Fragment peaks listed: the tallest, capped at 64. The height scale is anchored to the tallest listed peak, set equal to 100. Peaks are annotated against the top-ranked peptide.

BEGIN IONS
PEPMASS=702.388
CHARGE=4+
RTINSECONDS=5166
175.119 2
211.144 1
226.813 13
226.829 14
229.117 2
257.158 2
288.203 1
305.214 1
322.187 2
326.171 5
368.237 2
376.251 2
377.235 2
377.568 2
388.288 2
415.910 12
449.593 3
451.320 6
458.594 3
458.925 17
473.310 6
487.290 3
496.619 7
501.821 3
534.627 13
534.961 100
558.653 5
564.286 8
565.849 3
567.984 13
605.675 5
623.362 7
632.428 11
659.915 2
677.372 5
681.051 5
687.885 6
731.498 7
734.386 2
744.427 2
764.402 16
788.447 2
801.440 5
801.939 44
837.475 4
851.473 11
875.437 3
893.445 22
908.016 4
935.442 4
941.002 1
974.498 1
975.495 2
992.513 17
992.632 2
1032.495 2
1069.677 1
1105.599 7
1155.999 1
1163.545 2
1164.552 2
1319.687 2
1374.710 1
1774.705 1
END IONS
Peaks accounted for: 175.119: y1, 322.187: y2, 564.286: y4, 677.372: y5, 764.402: y6, 893.445: y7, 992.513: y8, 1105.599: y9, 1319.687: y11, 376.251: b1, 257.158: b2 2+, 473.310: b3 2+, 501.821: b4 2+, 565.849: b5 2+, 377.568: b5 3+, 623.362: b6 2+, 415.910: b6 3+, 687.885: b7 2+, 458.925: b7 3+, 744.427: b8 2+, 496.619: b8 3+, 801.939: b9 2+, 534.961: b9 3+, 851.473: b10 2+, 567.984: b10 3+, 908.016: b11 2+, 605.675: b11 3+, 875.437: y7-H2O, 974.498: y8-H2O, 975.495: y8-NH3, 229.117: internal LD, 305.214: cleaved tag
Shortlist:
1. [+304.2071]-AHK[+304.2071]GQDELDVLVESINQFR | confident
Formula: C111[13C]14H202N30[15N]4O38
Calculated monoisotopic mass: 2805.5270 Da
Intensity explained: 72%
Cleavages seen: 17 of 18
Precursor neutral mass: 2805.523 Da
Likely interfering peptide: [+304.2071]-TILVPIDISDSELTQR (3+), giving 632.428: b3, 731.498: b4, 935.442: y8, 1163.545: y10

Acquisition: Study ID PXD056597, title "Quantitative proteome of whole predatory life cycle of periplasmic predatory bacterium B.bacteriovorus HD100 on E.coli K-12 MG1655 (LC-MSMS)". Organism: Bdellovibrio bacteriovorus HD100. Recorded for this sample: strain: HD100 and K-12 MG1655; material: cell pellet; genotype: wild type; medium: Ca/HEPES buffer. Protease for the digest: trypsin. Analysis was carried out on Orbitrap Fusion Lumos.